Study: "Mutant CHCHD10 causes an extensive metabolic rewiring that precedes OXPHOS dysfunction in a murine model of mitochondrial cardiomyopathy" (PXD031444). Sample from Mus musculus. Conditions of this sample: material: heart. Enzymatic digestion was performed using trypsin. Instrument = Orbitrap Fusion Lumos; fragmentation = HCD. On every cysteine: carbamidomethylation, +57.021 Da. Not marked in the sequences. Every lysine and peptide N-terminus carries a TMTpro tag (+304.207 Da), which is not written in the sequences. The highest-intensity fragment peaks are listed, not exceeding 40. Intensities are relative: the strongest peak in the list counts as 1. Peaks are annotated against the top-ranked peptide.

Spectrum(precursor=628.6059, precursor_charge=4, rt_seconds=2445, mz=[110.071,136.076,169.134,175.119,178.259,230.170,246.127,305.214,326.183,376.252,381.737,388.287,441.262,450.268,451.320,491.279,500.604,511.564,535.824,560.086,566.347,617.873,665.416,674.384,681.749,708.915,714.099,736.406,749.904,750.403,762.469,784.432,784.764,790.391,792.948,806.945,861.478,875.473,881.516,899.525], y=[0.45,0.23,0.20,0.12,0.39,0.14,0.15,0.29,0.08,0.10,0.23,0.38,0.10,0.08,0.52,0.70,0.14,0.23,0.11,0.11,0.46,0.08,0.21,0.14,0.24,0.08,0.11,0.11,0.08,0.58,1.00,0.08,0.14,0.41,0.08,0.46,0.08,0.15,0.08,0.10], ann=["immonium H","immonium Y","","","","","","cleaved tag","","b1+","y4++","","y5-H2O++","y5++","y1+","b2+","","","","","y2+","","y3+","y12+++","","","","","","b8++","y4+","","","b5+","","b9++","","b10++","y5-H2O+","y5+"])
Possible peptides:
1. ADPSDYNKIHPVDK (confidence 99%)
Modified residues: only the fixed ones
Chemical formula: C94[13C]21H182N22[15N]6O33
Error: -0.2 ppm
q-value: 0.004
Protein: Aconitate hydratase, mitochondrial (Aco2, Q99KI0)
Residues: 710-723
Species: Mus musculus
Cleavage: one end was not made by the enzyme
Order not shown by the fragments: P3-D5, Y6-K8